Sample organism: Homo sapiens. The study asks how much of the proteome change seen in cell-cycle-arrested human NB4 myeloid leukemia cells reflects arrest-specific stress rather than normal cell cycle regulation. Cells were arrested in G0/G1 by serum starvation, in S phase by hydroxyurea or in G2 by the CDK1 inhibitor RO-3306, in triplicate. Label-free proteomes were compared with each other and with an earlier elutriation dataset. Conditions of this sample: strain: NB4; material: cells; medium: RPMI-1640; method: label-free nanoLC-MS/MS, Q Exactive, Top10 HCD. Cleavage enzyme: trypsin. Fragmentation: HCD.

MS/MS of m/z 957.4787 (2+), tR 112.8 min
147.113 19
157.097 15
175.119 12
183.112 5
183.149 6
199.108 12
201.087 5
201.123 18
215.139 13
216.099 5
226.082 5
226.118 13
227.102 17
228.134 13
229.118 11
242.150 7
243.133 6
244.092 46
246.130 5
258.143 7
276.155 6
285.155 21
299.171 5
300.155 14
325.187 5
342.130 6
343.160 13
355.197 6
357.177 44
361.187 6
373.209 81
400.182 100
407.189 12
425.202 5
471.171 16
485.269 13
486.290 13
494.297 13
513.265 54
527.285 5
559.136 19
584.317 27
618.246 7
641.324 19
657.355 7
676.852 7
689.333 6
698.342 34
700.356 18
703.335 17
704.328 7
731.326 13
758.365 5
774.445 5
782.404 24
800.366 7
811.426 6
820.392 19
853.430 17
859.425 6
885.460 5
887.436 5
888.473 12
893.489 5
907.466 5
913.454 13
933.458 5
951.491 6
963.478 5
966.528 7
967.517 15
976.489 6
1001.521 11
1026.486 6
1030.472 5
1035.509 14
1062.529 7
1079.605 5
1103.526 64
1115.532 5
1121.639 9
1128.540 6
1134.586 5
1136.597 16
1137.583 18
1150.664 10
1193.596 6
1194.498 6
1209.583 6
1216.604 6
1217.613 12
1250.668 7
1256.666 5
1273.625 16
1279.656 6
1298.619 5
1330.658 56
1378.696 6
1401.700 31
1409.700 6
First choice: [Carbamyl]-LQDLAGGIFPEDEIPEK - 0.99
Mods: carbamylation on the N-terminus
Molecular formula: C85H132N20O30
Precursor mass error: +0.5 ppm
Matched intensity: 48%
Bonds covered: 12 of 16
Source protein: Ribosomal RNA processing protein 1 homolog A (RRP1, P56182)
What each peak is:
ion	m/z
y1	147.113
b1	157.097
internal-GGI	228.134
internal-LAG	242.150
y2-H2O	258.143
y2	276.155
b2	285.155
internal-LAGG	299.171
internal-DLA	300.155
internal-PED	342.130
y3-H2O	355.197
internal-QDL	357.177
y3	373.209
b3	400.182
internal-PEDE	471.171
a4	485.269
y4	486.290
b4	513.265
b6	641.324
b7	698.342
b8	811.426
y9	1103.526
y10	1216.604
y11	1273.625
y12	1330.658
y13	1401.700